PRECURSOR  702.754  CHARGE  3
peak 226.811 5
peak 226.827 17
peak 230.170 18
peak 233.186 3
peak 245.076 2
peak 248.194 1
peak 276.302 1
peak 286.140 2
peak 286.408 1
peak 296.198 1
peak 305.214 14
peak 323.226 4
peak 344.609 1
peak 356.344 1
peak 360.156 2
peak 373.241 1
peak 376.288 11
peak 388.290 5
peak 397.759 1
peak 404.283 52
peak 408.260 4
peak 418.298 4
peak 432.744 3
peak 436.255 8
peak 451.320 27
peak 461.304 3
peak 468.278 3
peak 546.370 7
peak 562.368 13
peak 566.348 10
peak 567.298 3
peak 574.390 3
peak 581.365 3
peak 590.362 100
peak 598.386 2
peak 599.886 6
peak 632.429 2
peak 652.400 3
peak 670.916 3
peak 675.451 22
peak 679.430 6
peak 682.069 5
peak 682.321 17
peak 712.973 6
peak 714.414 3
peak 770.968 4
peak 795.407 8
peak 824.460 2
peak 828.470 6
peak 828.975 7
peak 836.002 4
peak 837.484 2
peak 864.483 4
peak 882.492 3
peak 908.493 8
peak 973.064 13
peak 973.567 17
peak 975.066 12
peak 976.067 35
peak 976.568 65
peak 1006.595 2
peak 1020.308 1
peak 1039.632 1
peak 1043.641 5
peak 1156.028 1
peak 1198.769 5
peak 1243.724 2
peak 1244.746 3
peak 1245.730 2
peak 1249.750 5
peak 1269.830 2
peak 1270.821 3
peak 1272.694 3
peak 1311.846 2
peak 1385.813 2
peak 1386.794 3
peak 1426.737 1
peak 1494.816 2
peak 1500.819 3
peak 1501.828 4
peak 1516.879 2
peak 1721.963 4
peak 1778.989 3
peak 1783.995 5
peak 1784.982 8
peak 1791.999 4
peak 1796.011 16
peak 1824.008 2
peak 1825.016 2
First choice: [+304.2071]-MMDLISK[+304.2071]IDK[+304.2071] (confidence 0.99)
Molecular formula: C75[13C]21H167N15[15N]6O25S2 | Calculated mass: 2105.2410 Da | Backbone bonds with an ion: 8 of 9 | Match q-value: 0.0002 | Order not shown by the fragments: S6-K7
Fragment matches: whole tag = 305.214 | a1 = 408.260 | b1 = 436.255 | y1 = 451.320 | y2 = 566.348 | b2 = 567.298 | y5 2+ = 599.886 | y3 = 679.430 | b3 = 682.321 | y7 2+ = 712.973 | b7 2+ = 714.414 | b8 2+ = 770.968 | b4 = 795.407 | b9 2+ = 828.470 | b9 2+ 13C = 828.975 | y9 2+ = 836.002 | b5 = 908.493 | y5 = 1198.769 | y6 = 1311.846

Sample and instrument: The proteins were cleaved with trypsin. Acquisition was done on Orbitrap Fusion Lumos.